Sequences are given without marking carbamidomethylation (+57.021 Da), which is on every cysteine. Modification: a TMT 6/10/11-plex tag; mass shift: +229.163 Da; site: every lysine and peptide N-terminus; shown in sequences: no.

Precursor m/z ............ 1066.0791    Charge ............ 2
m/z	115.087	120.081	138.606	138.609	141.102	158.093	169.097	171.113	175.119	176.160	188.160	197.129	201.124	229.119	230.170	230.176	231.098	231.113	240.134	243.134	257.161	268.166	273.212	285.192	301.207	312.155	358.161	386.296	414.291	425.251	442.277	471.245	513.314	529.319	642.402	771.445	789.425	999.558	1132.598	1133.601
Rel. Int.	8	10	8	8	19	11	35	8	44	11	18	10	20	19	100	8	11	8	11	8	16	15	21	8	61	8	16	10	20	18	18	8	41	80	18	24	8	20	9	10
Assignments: 120.081 immonium F, 141.102 int(AP-CO), 158.093 y1-NH3, 169.097 int(AP), 171.113 int(AV), 175.119 y1, 201.124 int(LD-CO), 229.119 int(LD), 230.170 tag ion, 231.098 int(TE), 240.134 int(APA), 243.134 int(IE), 257.161 y2-NH3, 268.166 int(PAV), 273.212 a1, 301.207 b1, 358.161 int(DIE), 386.296 a2, 414.291 b2, 425.251 y4-NH3, 442.277 y4, 471.245 int(LDIE), 513.314 y5, 529.319 b3, 642.402 b4, 771.445 b5, 789.425 y7, 999.558 b7, 1132.598 y10, 1133.601 y10 M+1
Candidate: ALDIELDITEFEAPAVR
P(correct): 99%
Alternatives: -
Formula: C93[13C]4H156N21[15N]O31
Matched intensity: 88%
Bond coverage: 10 of 16
Measured neutral mass: 2130.144 Da

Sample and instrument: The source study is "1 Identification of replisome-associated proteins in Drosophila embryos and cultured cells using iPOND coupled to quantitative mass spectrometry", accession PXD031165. This sample is of Drosophila melanogaster origin. The sample: material: whole embryos; time: 3-5 h after egg laying (post-MZT); extract: iPOND streptavidin pull-down of EdU-labelled nascent chromatin; multiplexed conditions: EdU pulse and thymidine chase replicates. Peptides were produced with trypsin as the protease. Fragment ions were generated by HCD.